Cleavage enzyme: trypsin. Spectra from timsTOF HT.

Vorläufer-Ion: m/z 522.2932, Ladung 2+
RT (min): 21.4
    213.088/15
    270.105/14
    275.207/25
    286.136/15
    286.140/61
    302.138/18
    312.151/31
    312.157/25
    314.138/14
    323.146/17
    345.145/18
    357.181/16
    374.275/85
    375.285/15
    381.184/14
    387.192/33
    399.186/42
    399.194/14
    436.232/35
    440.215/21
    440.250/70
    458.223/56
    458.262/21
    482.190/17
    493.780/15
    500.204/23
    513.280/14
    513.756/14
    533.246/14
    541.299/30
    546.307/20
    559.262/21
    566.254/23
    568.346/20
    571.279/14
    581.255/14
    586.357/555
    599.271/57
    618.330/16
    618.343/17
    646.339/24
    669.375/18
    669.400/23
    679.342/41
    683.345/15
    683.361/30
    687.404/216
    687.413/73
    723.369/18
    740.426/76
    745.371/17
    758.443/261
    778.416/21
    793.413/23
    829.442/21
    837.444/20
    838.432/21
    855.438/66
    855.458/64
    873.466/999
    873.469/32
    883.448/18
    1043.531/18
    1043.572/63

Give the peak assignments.
y2 +KK 275.207, y3 +V 374.275, y5 +PD 586.357, y6 +T 687.404, y7 +A 758.443, y8 +D 873.466, y9^2+ +I 493.780, b3 +GID 286.140, b4 +A 357.181, b5 +T 458.223, y5-H2O 568.346, y6-H2O 669.400, y7-H2O 740.426, y8-H2O 855.458, b5-H2O 440.215, p-H2O^2+ 513.280, p 1043.572, int. PD 213.088, int. PDV 312.157, int. TPD 314.138, int. PDVK 440.250

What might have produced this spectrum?
GIDATPDVKK
Certainty: secure, 99%

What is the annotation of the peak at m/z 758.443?
The ion observed at m/z 758.443 is y7. It represents the last 7 residues (ATPDVKK), charge 1+.

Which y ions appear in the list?
y2, y3, y5, y6, y7, y8 and y9.